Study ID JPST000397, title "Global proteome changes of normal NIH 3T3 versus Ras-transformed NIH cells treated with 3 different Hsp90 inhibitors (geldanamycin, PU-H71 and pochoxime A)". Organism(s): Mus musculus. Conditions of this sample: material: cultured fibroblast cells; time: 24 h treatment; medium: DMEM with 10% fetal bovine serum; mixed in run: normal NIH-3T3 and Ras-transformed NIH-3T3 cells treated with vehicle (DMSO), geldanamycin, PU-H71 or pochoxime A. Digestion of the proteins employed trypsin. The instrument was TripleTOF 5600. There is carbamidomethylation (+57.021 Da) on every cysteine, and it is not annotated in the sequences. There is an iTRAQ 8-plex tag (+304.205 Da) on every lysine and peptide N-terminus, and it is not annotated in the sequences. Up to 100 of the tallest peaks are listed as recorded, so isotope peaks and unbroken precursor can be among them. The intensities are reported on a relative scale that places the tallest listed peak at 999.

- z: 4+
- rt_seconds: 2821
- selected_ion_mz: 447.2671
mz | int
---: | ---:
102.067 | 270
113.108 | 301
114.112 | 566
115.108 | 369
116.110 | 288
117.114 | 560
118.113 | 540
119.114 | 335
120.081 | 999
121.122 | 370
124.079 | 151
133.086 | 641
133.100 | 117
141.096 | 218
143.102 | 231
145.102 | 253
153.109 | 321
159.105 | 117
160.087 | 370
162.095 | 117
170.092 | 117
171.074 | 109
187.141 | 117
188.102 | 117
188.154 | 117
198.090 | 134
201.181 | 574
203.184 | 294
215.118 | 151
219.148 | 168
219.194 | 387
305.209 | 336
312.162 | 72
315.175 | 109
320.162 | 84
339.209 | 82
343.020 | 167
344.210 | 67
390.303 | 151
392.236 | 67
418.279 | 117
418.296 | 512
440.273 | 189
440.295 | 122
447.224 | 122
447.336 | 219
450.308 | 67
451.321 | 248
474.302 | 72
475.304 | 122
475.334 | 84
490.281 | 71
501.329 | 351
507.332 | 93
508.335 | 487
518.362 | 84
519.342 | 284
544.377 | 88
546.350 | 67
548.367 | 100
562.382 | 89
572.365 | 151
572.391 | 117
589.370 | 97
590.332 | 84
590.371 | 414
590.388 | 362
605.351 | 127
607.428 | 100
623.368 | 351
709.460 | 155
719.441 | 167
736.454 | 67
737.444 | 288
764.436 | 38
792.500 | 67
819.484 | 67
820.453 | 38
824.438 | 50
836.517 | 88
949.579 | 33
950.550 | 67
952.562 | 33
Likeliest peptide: LTAFVNTLNGK
Probability: 0.99
Chemical formula: C67[13C]14H136N20[15N]2O22
Mass error: -12.1 ppm
Intensity explained: 41%
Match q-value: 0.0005
From protein: 26S proteasome non-ATPase regulatory subunit 4 (Psmd4, O35226)
Species: Mus musculus
Measured neutral mass: 1785.039 Da
Residues whose order the peaks leave open: T7-N9
Interpreted peaks:
* 113.108 = tag reporter
* 114.112 = tag reporter
* 115.108 = tag reporter
* 116.110 = tag reporter
* 117.114 = tag reporter
* 118.113 = tag reporter
* 119.114 = tag reporter
* 121.122 = tag reporter
* 320.162 = internal-TAF
* 390.303 = a1
* 418.296 = b1
* 451.321 = y1
* 501.329 = b2-H2O
* 508.335 = y2
* 519.342 = b2
* 562.382 = a3
* 572.365 = b3-H2O
* 590.332 = y8-NH3 2+
* 590.388 = b3
* 605.351 = y3-NH3
* 719.441 = b4-H2O
* 737.444 = b4
* 819.484 = y5-NH3
* 836.517 = b5
* 950.550 = b6